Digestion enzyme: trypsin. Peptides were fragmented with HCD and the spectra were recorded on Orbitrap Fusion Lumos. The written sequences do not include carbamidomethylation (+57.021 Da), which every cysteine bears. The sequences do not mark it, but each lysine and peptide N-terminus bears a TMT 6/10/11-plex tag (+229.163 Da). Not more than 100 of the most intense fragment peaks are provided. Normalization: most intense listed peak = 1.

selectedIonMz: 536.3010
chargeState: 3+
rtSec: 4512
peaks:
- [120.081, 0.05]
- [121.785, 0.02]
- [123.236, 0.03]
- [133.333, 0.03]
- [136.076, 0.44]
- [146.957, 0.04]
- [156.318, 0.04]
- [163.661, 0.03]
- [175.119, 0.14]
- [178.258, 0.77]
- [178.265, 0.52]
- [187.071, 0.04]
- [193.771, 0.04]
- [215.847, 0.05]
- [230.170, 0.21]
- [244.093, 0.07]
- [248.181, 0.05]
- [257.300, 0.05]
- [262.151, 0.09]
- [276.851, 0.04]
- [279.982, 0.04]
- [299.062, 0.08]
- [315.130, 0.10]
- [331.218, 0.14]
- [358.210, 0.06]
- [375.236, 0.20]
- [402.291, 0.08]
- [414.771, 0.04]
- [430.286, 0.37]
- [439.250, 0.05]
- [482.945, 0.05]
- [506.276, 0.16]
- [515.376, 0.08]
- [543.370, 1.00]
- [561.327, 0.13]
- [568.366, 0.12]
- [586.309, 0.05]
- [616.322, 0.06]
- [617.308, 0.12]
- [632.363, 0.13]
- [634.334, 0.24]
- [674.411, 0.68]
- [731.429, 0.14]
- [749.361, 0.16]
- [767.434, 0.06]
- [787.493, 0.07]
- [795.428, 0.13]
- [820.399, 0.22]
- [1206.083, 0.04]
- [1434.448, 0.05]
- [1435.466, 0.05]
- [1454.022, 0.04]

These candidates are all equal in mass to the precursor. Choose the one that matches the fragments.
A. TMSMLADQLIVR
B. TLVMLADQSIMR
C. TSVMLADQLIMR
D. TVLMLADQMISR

D, that is, TVLMLADQMISR. The b and y ion matches total 2 for A, 9 for B, 2 for C and 12 for D.

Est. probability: 99%
Explained peaks: 175.119 = y1, 187.071 = internal-AD, 230.170 = cleaved tag, 244.093 = internal-DQ, 262.151 = y2, 315.130 = internal-ADQ, 331.218 = b1, 358.210 = y3-NH3, 375.236 = y3, 402.291 = a2, 430.286 = b2, 506.276 = y4, 515.376 = a3, 543.370 = b3, 616.322 = y5-H2O, 617.308 = y5-NH3, 634.334 = y5, 674.411 = b4, 749.361 = y6, 787.493 = b5, 820.399 = y7